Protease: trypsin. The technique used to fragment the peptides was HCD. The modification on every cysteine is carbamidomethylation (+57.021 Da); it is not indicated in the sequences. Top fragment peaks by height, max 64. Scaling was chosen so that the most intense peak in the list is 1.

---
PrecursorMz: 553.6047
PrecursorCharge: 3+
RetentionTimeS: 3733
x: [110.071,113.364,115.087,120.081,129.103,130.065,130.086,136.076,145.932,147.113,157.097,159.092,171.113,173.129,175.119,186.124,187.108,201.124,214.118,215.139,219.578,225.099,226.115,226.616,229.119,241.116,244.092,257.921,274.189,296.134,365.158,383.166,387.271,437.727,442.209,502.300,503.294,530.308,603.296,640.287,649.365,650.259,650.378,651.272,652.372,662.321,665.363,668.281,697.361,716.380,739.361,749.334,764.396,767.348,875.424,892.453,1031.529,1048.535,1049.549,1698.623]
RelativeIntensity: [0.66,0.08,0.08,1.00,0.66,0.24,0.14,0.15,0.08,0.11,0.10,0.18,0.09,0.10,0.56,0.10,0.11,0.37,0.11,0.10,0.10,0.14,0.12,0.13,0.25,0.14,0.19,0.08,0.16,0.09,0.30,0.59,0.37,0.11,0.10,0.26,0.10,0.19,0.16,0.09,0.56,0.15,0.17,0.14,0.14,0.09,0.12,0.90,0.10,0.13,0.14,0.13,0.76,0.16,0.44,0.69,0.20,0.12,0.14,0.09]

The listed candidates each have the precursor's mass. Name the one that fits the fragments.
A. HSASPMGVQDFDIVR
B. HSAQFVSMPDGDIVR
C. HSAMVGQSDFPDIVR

(A)
Ion matches (b and y): 13 for A, 6 for B and 6 for C.

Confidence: 99%
Peak annotations: 110.07 [immonium H]; 120.08 [immonium F]; 129.10 [internal GV-CO]; 157.10 [internal GV]; 175.12 [y1]; 201.12 [internal DI-CO]; 225.10 [b2]; 229.12 [internal DI]; 244.09 [internal QD]; 274.19 [y2]; 296.13 [b3]; 365.16 [b4-H2O]; 383.17 [b4]; 387.27 [y3]; 437.73 [y7-H2O++]; 502.30 [y4]; 640.29 [a7]; 649.37 [y5]; 650.26 [b7-H2O]; 668.28 [b7]; 749.33 [b8-H2O]; 764.40 [y6]; 767.35 [b8]; 875.42 [y7-NH3]; 892.45 [y7]; 1031.53 [y9-NH3]; 1048.54 [y9]